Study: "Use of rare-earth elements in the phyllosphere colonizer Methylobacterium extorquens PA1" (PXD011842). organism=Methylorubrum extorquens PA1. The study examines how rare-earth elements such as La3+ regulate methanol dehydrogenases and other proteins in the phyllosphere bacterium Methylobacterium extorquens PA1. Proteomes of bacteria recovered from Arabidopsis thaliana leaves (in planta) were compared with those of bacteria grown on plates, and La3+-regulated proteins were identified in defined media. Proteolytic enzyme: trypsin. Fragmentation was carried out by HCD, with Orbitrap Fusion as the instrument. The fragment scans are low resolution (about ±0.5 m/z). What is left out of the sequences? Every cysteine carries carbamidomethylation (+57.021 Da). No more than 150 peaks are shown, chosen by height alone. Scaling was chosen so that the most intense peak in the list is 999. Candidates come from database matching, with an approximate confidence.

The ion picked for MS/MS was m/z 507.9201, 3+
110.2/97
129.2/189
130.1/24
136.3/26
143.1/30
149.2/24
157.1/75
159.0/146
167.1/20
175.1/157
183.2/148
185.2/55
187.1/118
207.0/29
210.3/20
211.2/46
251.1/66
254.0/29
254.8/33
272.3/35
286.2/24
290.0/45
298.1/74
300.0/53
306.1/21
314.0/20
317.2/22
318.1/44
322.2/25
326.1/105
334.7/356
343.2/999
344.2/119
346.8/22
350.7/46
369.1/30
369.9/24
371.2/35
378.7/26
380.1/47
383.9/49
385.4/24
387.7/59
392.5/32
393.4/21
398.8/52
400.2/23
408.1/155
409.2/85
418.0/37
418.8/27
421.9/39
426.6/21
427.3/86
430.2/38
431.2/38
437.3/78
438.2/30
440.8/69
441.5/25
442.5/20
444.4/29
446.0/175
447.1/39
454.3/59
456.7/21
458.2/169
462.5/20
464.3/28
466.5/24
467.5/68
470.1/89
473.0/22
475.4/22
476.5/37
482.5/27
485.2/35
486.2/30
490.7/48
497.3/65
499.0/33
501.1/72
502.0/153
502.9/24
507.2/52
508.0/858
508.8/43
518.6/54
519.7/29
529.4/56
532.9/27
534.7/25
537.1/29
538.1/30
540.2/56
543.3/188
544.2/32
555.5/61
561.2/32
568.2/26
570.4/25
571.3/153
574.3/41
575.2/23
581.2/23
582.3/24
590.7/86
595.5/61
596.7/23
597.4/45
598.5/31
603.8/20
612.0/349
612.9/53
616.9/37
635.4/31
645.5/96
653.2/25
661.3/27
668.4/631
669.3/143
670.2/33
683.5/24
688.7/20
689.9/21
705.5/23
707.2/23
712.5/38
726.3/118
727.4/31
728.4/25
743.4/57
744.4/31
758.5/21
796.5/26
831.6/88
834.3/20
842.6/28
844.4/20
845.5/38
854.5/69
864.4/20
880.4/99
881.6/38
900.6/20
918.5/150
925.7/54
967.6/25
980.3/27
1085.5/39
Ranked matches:
1. DAIHCEKPIDPAR: 99%
Mass error: -1.4 ppm
Backbone bonds with an ion: 9 of 12
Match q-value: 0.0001
Source protein: Response regulator (BK022_14300, A0A1S1P890)
Protein positions: 102-114
Measured neutral mass: 1520.738 Da
Order not fixed by the main ion series: D1-A2, C5-E6, P11-A12
Identified fragments: 110.2 immonium H, 159.0 a_2, 175.1 y_1, 187.1 b_2, 334.7 y_6++, 343.2 y_3, 446.0 y_11+++, 458.2 y_4, 502.0 prec-H2O+++, 543.3 y_9++, 571.3 y_5, 590.7 b_10++, 612.0 y_10++, 668.4 y_6 or y_11++, 726.3 b_6, 727.4 b_6 M+1, 796.5 y_7, 1085.5 y_9